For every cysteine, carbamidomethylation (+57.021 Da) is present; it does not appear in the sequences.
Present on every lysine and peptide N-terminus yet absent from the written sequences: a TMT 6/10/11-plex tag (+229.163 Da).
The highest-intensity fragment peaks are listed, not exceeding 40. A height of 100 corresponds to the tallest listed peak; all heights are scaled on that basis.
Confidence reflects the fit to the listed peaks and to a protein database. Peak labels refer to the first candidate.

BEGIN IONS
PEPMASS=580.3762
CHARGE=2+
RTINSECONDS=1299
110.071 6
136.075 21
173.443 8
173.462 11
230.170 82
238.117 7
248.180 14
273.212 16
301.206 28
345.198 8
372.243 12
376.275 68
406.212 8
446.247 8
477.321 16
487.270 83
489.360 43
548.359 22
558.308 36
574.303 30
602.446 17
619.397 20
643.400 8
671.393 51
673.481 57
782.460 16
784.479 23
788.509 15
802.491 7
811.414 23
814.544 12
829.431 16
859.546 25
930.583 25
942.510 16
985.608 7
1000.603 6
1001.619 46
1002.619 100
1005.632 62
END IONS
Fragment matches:
376.275  y1
489.360  y2
602.446  y3
673.481  y4
788.509  y5
859.546  y6
301.206  b1
372.243  b2
487.270  b3
558.308  b4
671.393  b5
784.479  b6
273.212  a1
643.400  a5
230.170  cleaved tag
Candidates, best first:
1) AADAILK (confidence 99%)
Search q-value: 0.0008 | Protein match: N-terminal acetyltransferase A complex auxiliary subunit NAA15 (NAA15, Q8VZM1) | Residues: 31-37

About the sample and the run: Sample from Arabidopsis thaliana. Conditions of this sample: material: seedling. The digesting enzyme was trypsin. Precursors were fragmented using HCD; instrument: Q Exactive.